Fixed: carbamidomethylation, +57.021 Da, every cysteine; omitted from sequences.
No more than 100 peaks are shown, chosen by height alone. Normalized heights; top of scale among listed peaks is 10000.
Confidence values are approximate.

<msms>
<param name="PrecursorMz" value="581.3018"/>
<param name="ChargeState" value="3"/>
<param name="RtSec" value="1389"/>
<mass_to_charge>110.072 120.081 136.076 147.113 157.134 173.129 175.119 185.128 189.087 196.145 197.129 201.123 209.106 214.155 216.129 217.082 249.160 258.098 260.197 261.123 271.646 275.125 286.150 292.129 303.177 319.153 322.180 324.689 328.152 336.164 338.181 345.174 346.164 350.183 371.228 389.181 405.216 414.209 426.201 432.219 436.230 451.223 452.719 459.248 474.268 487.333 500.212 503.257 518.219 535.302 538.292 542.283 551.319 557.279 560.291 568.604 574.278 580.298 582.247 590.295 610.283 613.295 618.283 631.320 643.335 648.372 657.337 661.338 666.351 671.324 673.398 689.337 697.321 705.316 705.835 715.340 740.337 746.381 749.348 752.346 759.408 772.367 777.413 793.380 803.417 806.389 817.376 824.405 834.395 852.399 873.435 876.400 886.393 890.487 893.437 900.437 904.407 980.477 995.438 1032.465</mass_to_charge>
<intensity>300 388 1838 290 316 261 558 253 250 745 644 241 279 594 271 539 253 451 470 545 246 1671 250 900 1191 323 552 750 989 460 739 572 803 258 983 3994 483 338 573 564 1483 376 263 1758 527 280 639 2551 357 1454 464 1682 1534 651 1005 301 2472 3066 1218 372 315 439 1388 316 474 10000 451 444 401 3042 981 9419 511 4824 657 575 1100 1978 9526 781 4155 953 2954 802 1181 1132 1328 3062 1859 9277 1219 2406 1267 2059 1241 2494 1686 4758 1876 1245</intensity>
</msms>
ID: HHAITEYIEPYQIK (prob. 99%)
Modified residues: none
Chemical formula: C81H120N20O23
Explained intensity: 46%
Bonds covered: 11 of 13
Observed mass: 1740.884 Da
Order taken from the database: Y11-Q12
Annotation: 110.072 imm(H), 136.076 imm(Y), 147.113 y1, 157.134 int AI-CO, 185.128 int AI, 260.197 y2, 261.123 int PY, 271.646 b5-H2O++, 275.125 b2, 292.129 int YQ, 324.689 y5++, 328.152 b3-H2O, 336.164 b6-H2O++, 345.174 b6++, 346.164 b3, 371.228 y3-NH3, 389.181 int PYQ, 405.216 int YQI, 459.248 b4, 542.283 b5-H2O, 551.319 y4, 560.291 b5, 648.372 y5, 661.338 a6, 671.324 b6-H2O, 689.337 b6, 759.408 y6-H2O, 777.413 y6, 824.405 a7, 834.395 b7-H2O, 852.399 b7

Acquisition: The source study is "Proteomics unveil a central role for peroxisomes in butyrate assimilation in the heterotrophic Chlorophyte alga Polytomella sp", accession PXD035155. This sample is of Polytomella sp. SAG 198.80 origin. Conditions of this sample: strain: SAG 198.80; material: cells; medium: HBP medium with butyrate (1 gC/L); time: exponential growth phase. Proteins were proteolysed with trypsin. Spectra were acquired on Q Exactive HF.